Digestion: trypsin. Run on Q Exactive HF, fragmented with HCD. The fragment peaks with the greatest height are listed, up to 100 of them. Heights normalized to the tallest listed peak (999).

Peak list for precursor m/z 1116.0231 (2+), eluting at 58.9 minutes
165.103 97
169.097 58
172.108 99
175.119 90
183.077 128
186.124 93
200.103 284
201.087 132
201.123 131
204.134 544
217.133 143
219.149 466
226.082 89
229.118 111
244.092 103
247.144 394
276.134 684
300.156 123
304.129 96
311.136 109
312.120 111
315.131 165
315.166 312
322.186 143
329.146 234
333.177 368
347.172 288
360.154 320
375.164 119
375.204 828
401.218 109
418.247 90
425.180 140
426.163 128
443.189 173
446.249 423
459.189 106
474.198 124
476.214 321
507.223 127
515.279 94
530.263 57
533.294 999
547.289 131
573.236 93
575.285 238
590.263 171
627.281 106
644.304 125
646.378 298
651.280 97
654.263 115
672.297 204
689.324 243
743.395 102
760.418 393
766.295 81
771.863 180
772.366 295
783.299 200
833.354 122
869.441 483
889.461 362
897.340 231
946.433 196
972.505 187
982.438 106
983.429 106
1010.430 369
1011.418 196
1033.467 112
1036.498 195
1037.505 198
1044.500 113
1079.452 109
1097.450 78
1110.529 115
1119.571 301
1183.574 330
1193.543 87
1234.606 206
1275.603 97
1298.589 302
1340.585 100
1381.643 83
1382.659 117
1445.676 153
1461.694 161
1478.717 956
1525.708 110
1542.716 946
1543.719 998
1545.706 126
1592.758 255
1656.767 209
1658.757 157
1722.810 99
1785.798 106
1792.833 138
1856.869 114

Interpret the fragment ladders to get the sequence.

With m/z 1116.0231 and charge 2+, the precursor has a neutral mass of 2230.032 Da.

In the y series, reading runs from the C-terminus and begins at water plus a proton (19.018):
y2 204.134: +185.116 = a gap that may be G + K (this step gives no order)
y3 333.177: +129.043 = E
y5 533.294: +200.117 = a gap that may be L/I + S, or T + V (this step gives no order)
y6 646.378: +113.084 = L/I
y7 760.418: +114.040 = N
y8 889.461: +129.043 = E
y9 1036.498: +147.037 = M(+15.99)
y10 1183.574: +147.076 = F
y11 1298.589: +115.015 = D
y12 1445.676: +147.087 = F
y13 1542.716: +97.040 = P
y14 1656.767: +114.051 = N
From the final y ion to the whole peptide (MH+): 574.27 = a gap, not read here

b series (read from the N-terminus; start 1.007, a proton):
b2 247.144: +246.137 = a gap that may be F + V (this step gives no order)
b3 375.204: +128.060 = Q
b4 446.249: +71.045 = A
b5 575.285: +129.036 = E
b6 689.324: +114.039 = N

Reading, N- to C-terminus: (246.137 Da)QAENPFDFM[Oxidation]ENL(200.117 Da)E(185.116 Da) (unresolved stretches are given as masses). Any L could be I.

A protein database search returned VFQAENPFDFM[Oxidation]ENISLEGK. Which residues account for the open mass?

VF weighs 246.137, for the gap of 246.137.
SL weighs 200.116, for the gap of 200.117.
GK weighs 185.116, for the gap of 185.116.
Peptide mass: 2230.025 Da (calculated).

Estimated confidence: 99%
Assignments: {"172.108": "int(QA-CO)", "183.077": "int(AE-H2O)", "186.124": "y2-H2O", "200.103": "int(QA)", "201.087": "int(AE)", "201.123": "int(IS)", "204.134": "y2", "219.149": "a2", "226.082": "int(EN-H2O)", "244.092": "int(EN)", "247.144": "b2", "276.134": "int(FQ)", "300.156": "int(LEG)", "311.136": "int(QAE-H2O)", "315.131": "int(AEN)", "315.166": "y3-H2O", "329.146": "int(QAE)", "333.177": "y3", "347.172": "int(FQA)", "360.154": "int(PFD)", "375.204": "b3", "418.247": "a4", "443.189": "int(QAEN)", "446.249": "b4", "474.198": "int(NPFD)", "476.214": "int(FQAE)", "507.223": "int(PFDF)", "515.279": "y5-H2O", "533.294": "y5", "547.289": "a5", "575.285": "b5", "646.378": "y6", "654.263": "int(PFDFM[Oxidation])", "672.297": "b6-NH3", "689.324": "b6", "743.395": "y7-NH3", "760.418": "y7", "771.863": "y13^2", "772.366": "y13^2 M+1", "783.299": "int(PFDFM[Oxidation]E)", "889.461": "y8", "972.505": "y9-CH4SO", "1036.498": "y9", "1037.505": "y9 M+1", "1119.571": "y10-CH4SO", "1183.574": "y10", "1298.589": "y11", "1445.676": "y12", "1478.717": "y13-CH4SO", "1525.708": "y13-NH3", "1542.716": "y13", "1543.719": "y13 M+1", "1592.758": "y14-CH4SO", "1656.767": "y14", "1785.798": "b15", "1792.833": "y16-CH4SO", "1856.869": "y16"}